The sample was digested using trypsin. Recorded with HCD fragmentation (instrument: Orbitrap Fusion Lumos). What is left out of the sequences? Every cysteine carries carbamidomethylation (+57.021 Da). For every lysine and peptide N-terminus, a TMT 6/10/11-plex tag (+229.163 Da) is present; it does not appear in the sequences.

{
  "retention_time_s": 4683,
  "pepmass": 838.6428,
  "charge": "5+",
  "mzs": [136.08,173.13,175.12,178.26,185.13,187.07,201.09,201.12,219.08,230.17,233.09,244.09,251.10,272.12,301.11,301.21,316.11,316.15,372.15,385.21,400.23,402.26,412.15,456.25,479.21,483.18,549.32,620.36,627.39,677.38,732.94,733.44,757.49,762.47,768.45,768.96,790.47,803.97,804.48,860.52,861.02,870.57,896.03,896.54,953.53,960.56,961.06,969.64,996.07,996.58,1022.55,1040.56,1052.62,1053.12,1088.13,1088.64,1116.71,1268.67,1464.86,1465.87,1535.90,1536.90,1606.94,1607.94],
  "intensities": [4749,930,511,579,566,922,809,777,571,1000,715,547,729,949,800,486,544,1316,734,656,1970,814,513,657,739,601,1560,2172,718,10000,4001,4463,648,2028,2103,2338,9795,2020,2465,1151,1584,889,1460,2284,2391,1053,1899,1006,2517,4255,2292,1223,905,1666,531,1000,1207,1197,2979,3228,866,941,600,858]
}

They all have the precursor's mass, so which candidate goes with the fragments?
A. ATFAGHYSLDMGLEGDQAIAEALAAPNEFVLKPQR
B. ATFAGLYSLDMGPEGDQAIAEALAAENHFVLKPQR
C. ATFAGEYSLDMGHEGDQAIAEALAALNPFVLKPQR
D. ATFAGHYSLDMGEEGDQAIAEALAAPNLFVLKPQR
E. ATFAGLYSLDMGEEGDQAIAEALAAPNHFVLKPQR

E, i.e. ATFAGLYSLDMGEEGDQAIAEALAAPNHFVLKPQR.

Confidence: 99%
Fragment ions: immonium Y at 136.08, internal SL-CO at 173.13, y1 at 175.12, internal AI at 185.13, internal GE at 187.07, internal AE at 201.09, internal SL at 201.12, cleaved tag at 230.17, internal YS-H2O at 233.09, internal DQ at 244.09, internal YS at 251.10, internal AEA at 272.12, internal GDQ at 301.11, b1 at 301.21, internal GEE at 316.11, internal SLD at 316.15, internal GDQA at 372.15, internal AIAE at 385.21, y3 at 400.23, b2 at 402.26, internal YSLD at 479.21, b3 at 549.32, b4 at 620.36, y8^2 at 627.39, b5 at 677.38, y10^2 at 732.94, y10^2+i at 733.44, y4 at 757.49, a6 at 762.47, y11^2 at 768.45, y11^2+i at 768.96, b6 at 790.47, y12^2 at 803.97, y12^2+i at 804.48, y13^2 at 860.52, y13^2+i at 861.02, y5 at 870.57, y14^2 at 896.03, y14^2+i at 896.54, b7 at 953.53, y15^2 at 960.56, y15^2+i at 961.06, y6 at 969.64, y16^2 at 996.07, y16^2+i at 996.58, b8-H2O at 1022.55, b8 at 1040.56, y17^2 at 1052.62, y17^2+i at 1053.12, y18^2 at 1088.13, y18^2+i at 1088.64, y7 at 1116.71, b10 at 1268.67, y10 at 1464.86, y10+i at 1465.87, y11 at 1535.90, y11+i at 1536.90, y12 at 1606.94, y12+i at 1607.94